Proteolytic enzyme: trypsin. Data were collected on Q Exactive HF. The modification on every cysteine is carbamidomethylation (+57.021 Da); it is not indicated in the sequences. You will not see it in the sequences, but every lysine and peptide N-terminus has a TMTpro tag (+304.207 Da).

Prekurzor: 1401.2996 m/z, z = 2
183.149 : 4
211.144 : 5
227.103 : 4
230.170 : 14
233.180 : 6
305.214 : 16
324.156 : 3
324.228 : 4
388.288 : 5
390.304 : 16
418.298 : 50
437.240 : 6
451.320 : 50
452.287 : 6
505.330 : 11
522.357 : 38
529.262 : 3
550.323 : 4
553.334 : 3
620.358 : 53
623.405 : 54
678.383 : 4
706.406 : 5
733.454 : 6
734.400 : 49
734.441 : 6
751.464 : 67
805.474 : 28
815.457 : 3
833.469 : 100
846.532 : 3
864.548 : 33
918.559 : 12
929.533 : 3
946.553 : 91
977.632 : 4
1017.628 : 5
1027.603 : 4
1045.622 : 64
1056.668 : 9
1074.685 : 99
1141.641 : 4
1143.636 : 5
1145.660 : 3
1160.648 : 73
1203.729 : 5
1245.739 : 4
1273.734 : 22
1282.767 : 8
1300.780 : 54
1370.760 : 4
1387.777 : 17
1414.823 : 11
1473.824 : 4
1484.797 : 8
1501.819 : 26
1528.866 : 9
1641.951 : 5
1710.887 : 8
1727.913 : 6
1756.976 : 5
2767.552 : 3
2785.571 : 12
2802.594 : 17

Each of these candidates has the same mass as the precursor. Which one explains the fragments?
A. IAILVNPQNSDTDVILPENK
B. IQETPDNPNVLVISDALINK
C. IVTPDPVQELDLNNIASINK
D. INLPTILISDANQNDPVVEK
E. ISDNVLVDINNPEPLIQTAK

Select E (ISDNVLVDINNPEPLIQTAK). For the b and y ions, the match counts are 3 for A, 2 for B, 2 for C, 2 for D and 25 for E.

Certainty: firm
Peak annotations: b5 at 833.469 | y7 at 1074.685 | b6 at 946.553 | b8 at 1160.648 | y4 at 751.464 | b7 at 1045.622 | y9 at 1300.780 | y3 at 623.405 | b3 at 620.358 | y1 at 451.320 | b1 at 418.298 | b4 at 734.400 | y2 at 522.357 | y5 at 864.548 | a5 at 805.474 | b11 at 1501.819 | b9 at 1273.734 | b10 at 1387.777 | cleaved tag at 305.214 | a1 at 390.304 | a6 at 918.559 | b2 at 505.330 | y10 at 1414.823 | y11 at 1528.866 | y7-H2O at 1056.668 | b13-NH3 at 1710.887 | b11-NH3 at 1484.797 | y9-H2O at 1282.767 | y4-H2O at 733.454 | int. PEPL at 437.240 | y4-NH3 at 734.441 | b13 at 1727.913 | int. PLIQ at 452.287 | int. PL at 211.144 | y13 at 1756.976 | a7 at 1017.628 | y12 at 1641.951 | a4 at 706.406 | y8 at 1203.729 | int. PLI at 324.228 | int. PE at 227.103 | int. PEPLI at 550.323 | int. PEPLIQ at 678.383 | b10-NH3 at 1370.760 | y6 at 977.632 | int. PL-CO at 183.149 | a9 at 1245.739 | b7-H2O at 1027.603 | a11 at 1473.824 | y5-H2O at 846.532 | b6-NH3 at 929.533 | int. PEP at 324.156 | int. PLIQT at 553.334 | b5-H2O at 815.457